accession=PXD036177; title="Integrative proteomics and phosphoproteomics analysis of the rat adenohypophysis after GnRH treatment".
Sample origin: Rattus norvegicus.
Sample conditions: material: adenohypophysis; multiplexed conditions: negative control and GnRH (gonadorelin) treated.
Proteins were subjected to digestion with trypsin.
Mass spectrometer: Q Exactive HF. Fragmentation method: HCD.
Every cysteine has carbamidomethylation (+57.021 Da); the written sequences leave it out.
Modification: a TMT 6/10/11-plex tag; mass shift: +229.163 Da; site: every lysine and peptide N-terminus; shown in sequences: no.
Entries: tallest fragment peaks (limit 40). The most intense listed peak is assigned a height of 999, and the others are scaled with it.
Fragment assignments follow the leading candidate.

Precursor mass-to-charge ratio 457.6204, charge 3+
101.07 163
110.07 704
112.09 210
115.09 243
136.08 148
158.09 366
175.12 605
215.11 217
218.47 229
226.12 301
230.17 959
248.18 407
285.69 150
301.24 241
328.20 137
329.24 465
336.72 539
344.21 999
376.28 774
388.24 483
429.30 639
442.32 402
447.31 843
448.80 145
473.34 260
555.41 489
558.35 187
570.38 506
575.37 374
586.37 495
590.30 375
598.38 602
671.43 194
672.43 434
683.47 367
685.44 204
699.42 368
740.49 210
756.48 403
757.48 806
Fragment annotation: y1 (376.28), y2 (447.31), y3 (575.37), y4 (672.43), y4++ (336.72), b2 (388.24), b4 (598.38), b5 (699.42), y2-H2O (429.30), y3-NH3 (558.35), y4-NH3++ (328.20), a4 (570.38), a5 (671.43), Q immonium (101.07), cleaved tag (230.17)
Rank 1: TGPITPQAK
ID confidence: near certain
Modified residues: only the fixed ones
Monoisotopic mass: 1369.8335 Da
Precursor mass error: +4.3 ppm
Share of listed intensity explained: 43%
Bonds covered: 6 of 8
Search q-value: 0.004
Observed mass: 1369.839 Da